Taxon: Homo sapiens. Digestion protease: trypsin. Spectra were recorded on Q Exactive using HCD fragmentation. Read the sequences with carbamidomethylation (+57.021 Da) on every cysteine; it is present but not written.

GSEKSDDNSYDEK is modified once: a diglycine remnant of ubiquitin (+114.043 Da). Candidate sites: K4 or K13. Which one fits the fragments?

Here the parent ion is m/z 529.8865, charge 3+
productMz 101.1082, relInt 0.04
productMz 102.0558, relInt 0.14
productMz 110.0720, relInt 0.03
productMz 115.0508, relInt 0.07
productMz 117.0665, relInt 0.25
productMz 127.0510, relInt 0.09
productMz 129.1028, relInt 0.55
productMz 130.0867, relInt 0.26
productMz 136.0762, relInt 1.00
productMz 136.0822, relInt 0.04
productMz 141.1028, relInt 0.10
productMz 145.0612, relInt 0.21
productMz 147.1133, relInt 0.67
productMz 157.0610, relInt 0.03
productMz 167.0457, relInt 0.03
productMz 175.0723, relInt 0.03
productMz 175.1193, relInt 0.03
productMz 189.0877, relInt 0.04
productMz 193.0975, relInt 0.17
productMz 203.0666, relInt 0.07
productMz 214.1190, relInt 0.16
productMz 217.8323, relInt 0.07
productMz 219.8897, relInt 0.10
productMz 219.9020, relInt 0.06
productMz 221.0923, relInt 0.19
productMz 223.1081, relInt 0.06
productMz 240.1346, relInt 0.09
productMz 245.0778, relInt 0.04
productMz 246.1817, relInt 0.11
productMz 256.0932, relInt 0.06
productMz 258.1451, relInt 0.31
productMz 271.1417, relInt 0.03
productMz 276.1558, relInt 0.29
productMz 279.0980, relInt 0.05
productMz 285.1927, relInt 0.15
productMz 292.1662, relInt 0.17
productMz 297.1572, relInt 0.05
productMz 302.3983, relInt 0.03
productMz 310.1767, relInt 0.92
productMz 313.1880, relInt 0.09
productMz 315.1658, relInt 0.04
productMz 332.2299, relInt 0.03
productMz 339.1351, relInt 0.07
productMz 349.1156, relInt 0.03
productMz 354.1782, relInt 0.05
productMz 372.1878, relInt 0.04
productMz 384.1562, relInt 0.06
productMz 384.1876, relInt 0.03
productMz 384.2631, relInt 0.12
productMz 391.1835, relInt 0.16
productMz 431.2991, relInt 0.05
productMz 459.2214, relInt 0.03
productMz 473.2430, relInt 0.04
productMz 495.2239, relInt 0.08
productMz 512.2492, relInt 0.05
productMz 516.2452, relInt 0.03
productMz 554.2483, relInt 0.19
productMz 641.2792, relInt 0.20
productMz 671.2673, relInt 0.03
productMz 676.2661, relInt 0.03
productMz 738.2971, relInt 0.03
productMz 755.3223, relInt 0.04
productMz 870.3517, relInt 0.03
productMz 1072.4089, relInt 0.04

Site assignment: K4 (GSEK(gg)SDDNSYDEK). Compatible with y1 at 147.1133, y2 at 276.1558 and y5 at 641.2792: K4. Not compatible: K13.

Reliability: near certain, 99%
Fragment assignments:
mz,ion
101.1082,K immonium
102.0558,E immonium
117.0665,a2
127.0510,b2-H2O
129.1028,y1-H2O
130.0867,y1-NH3
136.0762,Y immonium
145.0612,b2
147.1133,y1
175.0723,int(SD-CO)
203.0666,int(SD)
245.0778,int(DE)
256.0932,b3-H2O
258.1451,y2-H2O
276.1558,y2
279.0980,int(YD)
354.1782,int(EK(gg)-H2O)
372.1878,int(EK(gg))
391.1835,y3
459.2214,int(SEK(gg))
516.2452,b4
554.2483,y4
641.2792,y5
738.2971,y6-NH3
755.3223,y6
870.3517,y7
1072.4089,y9